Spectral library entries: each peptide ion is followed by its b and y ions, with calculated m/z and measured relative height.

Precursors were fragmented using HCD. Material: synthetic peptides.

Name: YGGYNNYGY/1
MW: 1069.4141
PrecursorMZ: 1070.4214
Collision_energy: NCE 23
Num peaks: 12
278.114 9 b3
402.166 7 y3
441.177 5 b4
516.209 6 y4
555.220 30 b5
630.252 19 y5
669.263 47 b6
793.315 3 y6
832.326 100 b7
850.337 11 y7
889.348 26 b8
907.358 9 y8

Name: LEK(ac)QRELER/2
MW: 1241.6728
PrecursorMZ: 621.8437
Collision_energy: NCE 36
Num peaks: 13
175.119 100 y1
243.134 24 b2
304.162 15 y2
413.239 21 b3
413.725 5 b6++
417.246 25 y3
500.780 64 y7++
546.288 16 y4
565.302 15 y8++
697.399 8 b5
826.442 30 b6
939.526 7 b7
1068.568 44 b8

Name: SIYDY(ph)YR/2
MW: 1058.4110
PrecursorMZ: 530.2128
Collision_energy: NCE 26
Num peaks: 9
175.119 2 y1
201.123 20 b2
338.182 2 y2
364.187 1 b3
430.155 24 y5++
486.697 1 y6++
581.212 9 y3
696.239 22 y4
859.302 100 y5

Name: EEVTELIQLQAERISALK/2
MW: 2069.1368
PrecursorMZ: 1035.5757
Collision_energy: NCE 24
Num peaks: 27
147.113 49 y1
260.197 44 y2
418.266 40 y4
531.350 24 y5
588.251 29 b5
687.451 39 y6
701.335 67 b6
741.954 29 y13++
770.404 32 b13++
814.419 41 b7
826.946 35 b14++
856.999 49 y15++
887.531 64 y8
905.981 73 b16++
906.533 100 y16++
942.478 44 b8
962.523 68 b17++
971.054 32 y17++
1015.589 53 y9
1055.562 27 b9
1128.674 43 y10
1256.732 84 y11
1369.816 51 y12
1482.900 24 y13
1739.917 25 b15
1810.954 29 b16
1924.039 32 b17

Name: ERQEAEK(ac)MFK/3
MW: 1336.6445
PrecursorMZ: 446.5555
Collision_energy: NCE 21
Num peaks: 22
147.113 22 y1
272.130 13 b4++
286.151 2 b2
294.181 38 y2
298.167 16 y4++
307.648 16 b5++
362.689 7 y5++
372.170 3 b6++
398.207 9 y6++
414.210 11 b3
425.222 44 y3
457.222 11 b7++
522.743 2 b8++
543.252 47 b4
595.327 82 y4
596.277 23 b9++
614.289 26 b5
724.370 100 y5
743.332 13 b6
795.407 21 y6
913.437 6 b7
1044.478 2 b8

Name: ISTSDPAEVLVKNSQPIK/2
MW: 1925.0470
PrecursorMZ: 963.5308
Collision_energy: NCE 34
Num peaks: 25
147.113 26 y1
201.123 26 b2
260.197 7 y2
357.250 71 y3
504.230 18 b5
572.340 17 y5
627.874 10 y11++
663.393 4 y12++
672.320 8 b7
686.383 42 y6
711.919 100 y13++
801.362 10 b8
812.949 12 y15++
814.478 68 y7
863.473 12 y16++
900.431 11 b9
906.989 20 y17++
913.547 48 y8
1026.631 64 y9
1125.699 45 y10
1254.742 25 y11
1325.779 19 y12
1422.832 73 y13
1537.858 9 y14
1624.891 7 y15

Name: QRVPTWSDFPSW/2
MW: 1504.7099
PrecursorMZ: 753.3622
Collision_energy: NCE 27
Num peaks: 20
205.097 12 y1
285.167 5 b2
292.129 13 y2
384.235 14 b3
389.182 100 y3
485.741 10 b8++
536.250 12 y4
559.275 9 b9++
582.336 7 b5
607.801 9 b10++
651.317 4 b11++
738.309 2 y6
768.415 12 b6
855.447 7 b7
924.389 2 y7
970.474 52 b8
1117.542 98 b9
1122.489 6 y9
1221.557 2 y10
1301.627 10 b11

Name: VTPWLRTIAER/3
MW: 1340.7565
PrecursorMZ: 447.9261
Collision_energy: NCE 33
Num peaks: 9
175.119 12 y1
201.123 11 b2
373.219 1 y6++
375.199 3 y3
429.761 18 y7++
522.801 44 y8++
571.327 100 y9++
589.330 3 y5
621.851 7 y10++

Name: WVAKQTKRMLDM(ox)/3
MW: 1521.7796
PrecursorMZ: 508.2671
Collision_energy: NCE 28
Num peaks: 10
166.053 16 y1
281.080 2 y2
286.155 14 b2
519.757 2 y8++
583.805 7 y9++
613.346 2 b5
619.323 100 y10++
621.861 2 b10++
668.857 43 y11++
679.374 16 b11++

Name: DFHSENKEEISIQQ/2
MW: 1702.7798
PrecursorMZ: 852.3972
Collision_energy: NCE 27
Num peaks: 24
147.076 31 y1
275.135 100 y2
388.219 16 y3
400.162 53 b3
475.251 23 y4
487.194 13 b4
558.733 14 b9++
588.335 4 y5
615.275 18 b10++
616.236 15 b5
658.791 60 b11++
715.333 28 b12++
721.350 36 y12++
730.279 19 b6
779.363 82 b13++
794.884 9 y13++
858.374 14 b7
987.417 13 b8
1116.459 28 b9
1217.601 5 y10
1229.543 53 b10
1304.633 13 y11
1316.575 23 b11
1429.659 34 b12

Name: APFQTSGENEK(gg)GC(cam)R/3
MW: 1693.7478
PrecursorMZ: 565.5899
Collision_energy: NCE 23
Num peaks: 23
169.097 21 b2
175.119 4 y1
316.166 12 b3
317.658 28 y4++
335.150 6 y2
382.179 18 y5++
392.171 100 y3
439.201 32 y6++
444.224 14 b4
532.233 8 y8++
545.272 14 b5
575.749 14 y9++
626.273 49 y10++
632.304 6 b6
634.309 33 y4
652.299 31 b11++
690.302 31 y11++
763.352 8 y5
763.836 92 y12++
812.363 12 y13++
818.368 25 b8
932.411 19 b9
1061.453 7 b10

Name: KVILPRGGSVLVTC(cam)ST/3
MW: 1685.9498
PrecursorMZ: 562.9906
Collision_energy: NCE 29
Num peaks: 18
120.066 23 y1
207.098 25 y2
228.171 6 b2
341.255 4 b3
367.128 11 y3
454.339 5 b4
454.787 2 b9++
468.176 5 y4
504.322 28 b10++
560.864 100 b11++
610.398 64 b12++
660.922 27 b13++
740.937 8 b14++
784.453 2 b15++
1007.636 7 b10
1120.720 12 b11
1219.788 4 b12
1320.836 2 b13

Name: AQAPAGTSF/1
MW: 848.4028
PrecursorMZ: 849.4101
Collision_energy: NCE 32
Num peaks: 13
166.086 1 y1
200.103 31 b2
253.118 13 y2
271.140 20 b3
354.166 4 y3
368.193 7 b4
411.187 4 y4
439.230 4 b5
482.225 5 y5
496.251 4 b6
579.277 100 y6
597.299 5 b7
650.314 26 y7